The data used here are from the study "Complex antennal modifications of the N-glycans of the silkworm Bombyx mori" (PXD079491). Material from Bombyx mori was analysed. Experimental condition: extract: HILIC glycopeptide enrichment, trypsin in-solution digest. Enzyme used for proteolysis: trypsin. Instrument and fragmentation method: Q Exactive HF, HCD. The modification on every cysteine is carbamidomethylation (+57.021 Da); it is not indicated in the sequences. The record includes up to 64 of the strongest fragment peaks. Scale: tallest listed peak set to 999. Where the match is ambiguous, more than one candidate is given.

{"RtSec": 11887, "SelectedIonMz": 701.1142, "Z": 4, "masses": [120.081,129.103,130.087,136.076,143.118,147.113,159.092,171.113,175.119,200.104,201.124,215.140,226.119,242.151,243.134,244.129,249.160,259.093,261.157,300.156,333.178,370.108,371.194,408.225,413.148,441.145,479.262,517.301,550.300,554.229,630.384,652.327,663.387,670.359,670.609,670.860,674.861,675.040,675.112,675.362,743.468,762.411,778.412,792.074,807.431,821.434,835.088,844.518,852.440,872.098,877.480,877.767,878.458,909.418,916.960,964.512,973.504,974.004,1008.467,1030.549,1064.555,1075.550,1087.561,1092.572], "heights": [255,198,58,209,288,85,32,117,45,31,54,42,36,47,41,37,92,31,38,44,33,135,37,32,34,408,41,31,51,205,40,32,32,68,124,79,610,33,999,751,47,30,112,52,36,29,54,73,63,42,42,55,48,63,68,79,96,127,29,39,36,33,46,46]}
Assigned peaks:
  175.119 y1 +R
  821.434 y6
  1064.555 y8 +DK
  852.440 y13²⁺
  916.960 y14²⁺ +E
  973.504 y15²⁺ +L
  1087.561 y17²⁺ +DI
  877.767 y21³⁺
  171.113 b2 +GL
  300.156 b3 +E
  143.118 a2
  120.081 imm(F)
  159.092 imm(W)
  974.004 y15²⁺ isotope
Peptide: GLEEAQDILEFNQHLDKFEAWIR
Assignment confidence: 90%
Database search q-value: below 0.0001
Neutral mass: 2800.428 Da
Order taken from the database: G1-L2, E4-Q6, D7-I8, F11-L15, D16-K17, F18-I22